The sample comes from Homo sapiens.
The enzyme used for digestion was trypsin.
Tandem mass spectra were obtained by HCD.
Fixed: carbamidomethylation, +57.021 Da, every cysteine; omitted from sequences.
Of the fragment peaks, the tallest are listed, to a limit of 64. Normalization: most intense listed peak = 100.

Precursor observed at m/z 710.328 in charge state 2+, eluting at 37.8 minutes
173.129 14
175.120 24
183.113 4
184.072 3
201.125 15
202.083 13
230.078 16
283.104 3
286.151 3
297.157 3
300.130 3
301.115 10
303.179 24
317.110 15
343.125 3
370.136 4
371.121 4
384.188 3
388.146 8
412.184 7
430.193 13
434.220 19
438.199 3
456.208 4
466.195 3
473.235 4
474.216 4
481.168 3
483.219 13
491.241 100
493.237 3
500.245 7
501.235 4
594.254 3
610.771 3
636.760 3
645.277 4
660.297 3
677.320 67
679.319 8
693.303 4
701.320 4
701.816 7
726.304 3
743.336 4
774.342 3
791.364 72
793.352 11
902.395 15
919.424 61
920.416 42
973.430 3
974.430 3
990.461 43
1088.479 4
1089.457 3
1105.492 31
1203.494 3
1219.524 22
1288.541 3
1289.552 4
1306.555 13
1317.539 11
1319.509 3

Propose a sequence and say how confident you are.
1) LSNN(+0.98)AQNWGMQR, 99%

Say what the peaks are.
y1 +R at 175.120; y2 +Q at 303.179; y3 +M at 434.220; y4 +G at 491.241; y5 +W at 677.320; y6 +N at 791.364; y7 +Q at 919.424; y8 +A at 990.461; y9 +N(+0.98) at 1105.492; y10 +N at 1219.524; y11 +S at 1306.555; b2 +LS at 201.125; b4 +NN(+0.98) at 430.193; b5 +A at 501.235; b7 +QN at 743.336; y2-NH3 at 286.151; y4-NH3 at 474.216; y5-NH3 at 660.297; y6-NH3 at 774.342; y7-NH3 at 902.395; y8-NH3 at 973.430; y11-H2O at 1288.541; y11-NH3 at 1289.552; y11-NH3++ at 645.277; b2-H2O at 183.113; b3-H2O at 297.157; b4-H2O at 412.184; b5-H2O at 483.219; b7-NH3 at 726.304; a2 at 173.129; a5 at 473.235; parent-H2O++ at 701.320; parent-NH3++ at 701.816; internal SN-H2O at 184.072; internal SN at 202.083; internal NN(+0.98) at 230.078; internal NN(+0.98)A at 301.115; internal SNN(+0.98) at 317.110; internal SNN(+0.98)A at 388.146; y8-NH3 M+1 at 974.430

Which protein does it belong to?
Bifunctional 3'-phosphoadenosine 5'-phosphosulfate synthase 1 (PAPSS1, O43252), residues 13 to 24.